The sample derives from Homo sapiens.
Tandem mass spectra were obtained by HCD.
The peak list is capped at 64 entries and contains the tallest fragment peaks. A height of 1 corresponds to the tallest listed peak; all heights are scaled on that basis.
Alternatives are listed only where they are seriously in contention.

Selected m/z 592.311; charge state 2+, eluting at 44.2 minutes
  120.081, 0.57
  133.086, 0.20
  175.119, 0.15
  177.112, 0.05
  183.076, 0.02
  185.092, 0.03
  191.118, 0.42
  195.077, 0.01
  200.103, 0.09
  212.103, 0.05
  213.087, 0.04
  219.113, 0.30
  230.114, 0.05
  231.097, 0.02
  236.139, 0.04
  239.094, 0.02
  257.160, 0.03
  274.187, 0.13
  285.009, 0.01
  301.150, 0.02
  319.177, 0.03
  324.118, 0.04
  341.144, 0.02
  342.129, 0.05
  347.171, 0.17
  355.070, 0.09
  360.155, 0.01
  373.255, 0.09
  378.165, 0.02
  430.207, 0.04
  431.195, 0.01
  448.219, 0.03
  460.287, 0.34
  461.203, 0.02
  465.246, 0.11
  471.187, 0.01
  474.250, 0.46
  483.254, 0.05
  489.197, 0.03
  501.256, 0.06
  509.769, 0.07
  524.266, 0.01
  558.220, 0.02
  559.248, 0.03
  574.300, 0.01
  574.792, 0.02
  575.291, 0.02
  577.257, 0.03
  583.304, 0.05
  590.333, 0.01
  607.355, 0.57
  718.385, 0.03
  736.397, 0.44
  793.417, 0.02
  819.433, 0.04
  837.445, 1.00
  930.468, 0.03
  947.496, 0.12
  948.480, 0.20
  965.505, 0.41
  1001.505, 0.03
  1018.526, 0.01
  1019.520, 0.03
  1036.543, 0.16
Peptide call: FAQTEFSVVR
Certainty: 0.99
Modified residues: none
Cleavages seen: 9 of 9
From protein: Sorting nexin-32 (SNX32, Q86XE0)
Protein positions: 53-62
Observed mass: 1182.607 Da
Fragment matches: 837.445 y7; 607.355 y5; 120.081 Imm-F; 474.250 y8-H2O^2; 736.397 y6; 191.118 a2; 965.505 y8; 460.287 y4; 219.113 b2; 948.480 y8-NH3; 347.171 b3; 1036.543 y9; 175.119 y1; 274.187 y2; 947.496 y8-H2O; 373.255 y3; 200.103 internal AQ; 509.769 y9-H2O^2; 212.103 internal QT-H2O; 583.304 parent-H2O^2; 230.114 internal QT; 483.254 y8^2; 213.087 internal TE-H2O; 819.433 y7-H2O; 430.207 b4-H2O; 718.385 y6-H2O; 448.219 b4; 559.248 b5-H2O; 319.177 a3; 257.160 y2-NH3; 1019.520 y9-NH3; 577.257 b5; 301.150 internal AQT; 231.097 internal TE; 378.165 internal TEF; 431.195 b4-NH3; 360.155 internal TEF-H2O; 590.333 y5-NH3; 1018.526 y9-H2O